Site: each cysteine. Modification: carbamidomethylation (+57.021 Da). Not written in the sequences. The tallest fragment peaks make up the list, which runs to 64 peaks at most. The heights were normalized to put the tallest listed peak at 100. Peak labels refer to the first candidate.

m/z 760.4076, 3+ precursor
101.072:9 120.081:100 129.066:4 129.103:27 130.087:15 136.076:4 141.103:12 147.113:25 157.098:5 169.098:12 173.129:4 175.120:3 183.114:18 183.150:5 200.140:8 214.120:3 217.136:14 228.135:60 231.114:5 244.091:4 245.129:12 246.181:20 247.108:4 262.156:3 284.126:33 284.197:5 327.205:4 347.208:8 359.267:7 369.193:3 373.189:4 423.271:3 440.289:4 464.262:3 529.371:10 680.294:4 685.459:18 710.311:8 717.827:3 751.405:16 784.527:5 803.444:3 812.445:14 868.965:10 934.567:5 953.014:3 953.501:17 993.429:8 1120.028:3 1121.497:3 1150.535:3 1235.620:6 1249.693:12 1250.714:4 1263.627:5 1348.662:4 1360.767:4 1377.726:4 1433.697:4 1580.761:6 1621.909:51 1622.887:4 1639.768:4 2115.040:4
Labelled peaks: 147.113 is y1, 246.181 is y2, 359.267 is y3, 529.371 is y5, 685.459 is y7, 784.527 is y8, 1249.693 is y12, 1621.909 is y15, 868.965 is y16++, 953.014 is y18++, 129.066 is b2, 228.135 is b3, 129.103 is y1-H2O, 130.087 is y1-NH3, 1360.767 is y13-NH3, 101.072 is a2, 200.140 is a3, 141.103 is int PA-CO, 157.098 is int GV, 169.098 is int PA, 214.120 is int GVG, 217.136 is int FP-CO, 245.129 is int FP, 284.126 is int PAD, 284.197 is int GLL, 327.205 is int GVGL, 373.189 is int PFQ, 710.311 is int PFQSLD[Cation:Na], 120.081 is imm F
Possible peptides:
  AGVFPADPFQSLDQVGVGLLVK with a sodium ion in place of a proton (+21.982 Da) (unlocalised) (highly likely, 90%)
Source protein: Pyruvate, phosphate dikinase (HMPREF9195_01459, A0AA87NQM2); Protein positions: 811-832; Neutral mass: 2278.201 Da

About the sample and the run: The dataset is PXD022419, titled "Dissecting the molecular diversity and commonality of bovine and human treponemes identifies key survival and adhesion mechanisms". Conditions of this sample: organism: Treponema sp. T19; material: cell pellet. Digestion of the proteins employed trypsin. What were the spectra measured on? Q Exactive.